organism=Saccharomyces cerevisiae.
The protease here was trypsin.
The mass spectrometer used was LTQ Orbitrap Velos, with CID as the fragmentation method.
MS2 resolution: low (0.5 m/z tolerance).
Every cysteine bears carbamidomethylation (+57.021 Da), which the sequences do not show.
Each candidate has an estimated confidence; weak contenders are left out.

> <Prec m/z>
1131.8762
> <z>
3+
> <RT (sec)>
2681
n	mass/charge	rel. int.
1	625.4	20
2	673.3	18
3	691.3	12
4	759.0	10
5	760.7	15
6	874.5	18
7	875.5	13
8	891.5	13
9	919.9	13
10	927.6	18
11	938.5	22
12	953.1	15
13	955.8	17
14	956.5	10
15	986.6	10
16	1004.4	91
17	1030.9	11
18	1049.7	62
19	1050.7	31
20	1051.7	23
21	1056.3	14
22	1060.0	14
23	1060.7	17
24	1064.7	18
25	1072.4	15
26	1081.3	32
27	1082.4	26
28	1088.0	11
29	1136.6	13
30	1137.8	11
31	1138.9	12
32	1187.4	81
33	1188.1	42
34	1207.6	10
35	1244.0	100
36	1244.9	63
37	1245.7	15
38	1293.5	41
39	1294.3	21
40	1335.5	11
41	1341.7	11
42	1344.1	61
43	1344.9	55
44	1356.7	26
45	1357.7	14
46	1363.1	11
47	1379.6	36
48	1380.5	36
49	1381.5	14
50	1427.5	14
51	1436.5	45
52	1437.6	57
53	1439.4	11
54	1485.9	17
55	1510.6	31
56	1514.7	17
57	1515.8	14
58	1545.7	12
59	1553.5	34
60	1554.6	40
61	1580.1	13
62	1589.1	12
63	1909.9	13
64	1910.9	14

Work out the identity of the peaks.
1244.0  y(23)++
1187.4  y(22)++
1049.7  y(9)
1344.1  y(25)++
1436.5  y(27)++
1293.5  y(24)++
1379.6  y(26)++
1553.5  y(29)++
1081.3  y(20)++
1050.7  y(9) isotope
1356.7  y(12)
625.4  y(5)
1514.7  y(14)
955.8  y(18)++
1060.0  y(30)+++
1910.9  y(18) isotope
1357.7  y(12) isotope
1515.8  y(14) isotope
1427.5  y(27)-H2O++ or y(13)
891.5  b(9)-NH3
1136.6  y(10)
1909.9  y(18)
691.3  b(7)-NH3
1589.1  y(30)++
759.0  y(21)+++

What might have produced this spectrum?
GCASFNATVIVLNHPGQISAGYSPVLDCHTAH [99%]

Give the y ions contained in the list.
y5, y9, y10, y12, y14, y18, y20, y21, y22, y23, y24, y25, y26, y27, y29 and y30.